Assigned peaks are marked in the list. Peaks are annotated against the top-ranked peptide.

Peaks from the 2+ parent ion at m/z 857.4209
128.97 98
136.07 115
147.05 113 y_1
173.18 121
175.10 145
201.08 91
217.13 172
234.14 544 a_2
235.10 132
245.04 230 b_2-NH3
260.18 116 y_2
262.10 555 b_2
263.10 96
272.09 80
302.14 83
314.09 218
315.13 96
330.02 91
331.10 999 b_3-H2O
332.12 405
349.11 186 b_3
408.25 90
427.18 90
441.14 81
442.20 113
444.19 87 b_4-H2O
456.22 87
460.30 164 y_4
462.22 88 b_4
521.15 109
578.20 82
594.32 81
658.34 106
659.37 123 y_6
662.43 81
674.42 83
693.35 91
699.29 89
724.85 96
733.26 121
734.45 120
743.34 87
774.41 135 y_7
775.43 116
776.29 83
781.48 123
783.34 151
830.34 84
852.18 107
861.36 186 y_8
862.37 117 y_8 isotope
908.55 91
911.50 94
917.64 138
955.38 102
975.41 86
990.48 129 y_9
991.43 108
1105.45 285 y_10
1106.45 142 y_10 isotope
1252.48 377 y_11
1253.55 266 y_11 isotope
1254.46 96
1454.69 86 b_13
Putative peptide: NFSIFDESDAQSLIK, 0.99
Monoisotopic mass: 1712.8257 Da
Error: +0.9 ppm
Intensity explained: 50%
Protein match: ATP-dependent DNA helicase (Tery_4232, Q10WZ1)
Residues: 145-159
Taxon: Trichodesmium erythraeum
Neutral mass: 1712.827 Da

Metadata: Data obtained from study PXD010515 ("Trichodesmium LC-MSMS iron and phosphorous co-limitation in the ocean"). The sample was taken from Trichodesmium erythraeum IMS101. The sample: strain: IMS101. The digest was prepared with trypsin. Data were collected on Orbitrap Fusion. Fragment m/z values are accurate only to about 0.5.